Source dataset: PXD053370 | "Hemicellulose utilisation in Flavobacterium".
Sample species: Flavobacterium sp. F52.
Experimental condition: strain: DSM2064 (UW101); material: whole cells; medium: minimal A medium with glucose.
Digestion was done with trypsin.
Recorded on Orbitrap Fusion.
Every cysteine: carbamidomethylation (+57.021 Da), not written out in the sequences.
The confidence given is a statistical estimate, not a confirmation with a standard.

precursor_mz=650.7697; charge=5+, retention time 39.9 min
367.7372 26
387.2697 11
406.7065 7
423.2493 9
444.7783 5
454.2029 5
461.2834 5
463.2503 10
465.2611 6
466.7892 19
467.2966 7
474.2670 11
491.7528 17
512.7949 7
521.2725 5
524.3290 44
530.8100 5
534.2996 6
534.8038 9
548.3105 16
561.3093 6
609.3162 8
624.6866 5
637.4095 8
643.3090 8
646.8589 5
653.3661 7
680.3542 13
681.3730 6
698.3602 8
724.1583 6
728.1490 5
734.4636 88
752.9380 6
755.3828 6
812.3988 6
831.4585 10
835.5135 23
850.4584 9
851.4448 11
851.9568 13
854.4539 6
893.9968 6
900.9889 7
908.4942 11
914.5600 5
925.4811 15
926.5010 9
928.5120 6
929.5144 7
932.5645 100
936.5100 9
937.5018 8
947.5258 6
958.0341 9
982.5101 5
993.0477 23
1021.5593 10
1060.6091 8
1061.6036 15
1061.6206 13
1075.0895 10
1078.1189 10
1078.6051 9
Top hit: AVAVFDKHNIPVALLHTTNLYPTPIHLVR
Probability correct: 90%
Mods: none
Formula: C152H241N41O38
Theoretical neutral mass: 3248.8186 Da
Mass error: -2.0 ppm
Intensity explained: 53%
Bonds covered: 9 of 28
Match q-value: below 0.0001
Measured neutral mass: 3248.812 Da
Residues the ladder does not order: A1-N9, I10-L15, H16-N19, L20-Y21, L27-R29
Fragment assignments:
932.5645 y8
734.4636 y6
524.3290 y4
367.7372 y6^2
835.5135 y7
466.7892 y8^2
491.7528 b9^2
387.2697 y3
851.4448 b8-NH3
831.4585 y14^2
1021.5593 b19^2
1078.6051 y9-NH3
850.4584 b8-H2O
637.4095 y5
653.3661 y11-NH3^2
681.3730 b19^3
454.2029 HTTN internal
914.5600 y8-H2O
982.5101 b9
461.2834 PIHL internal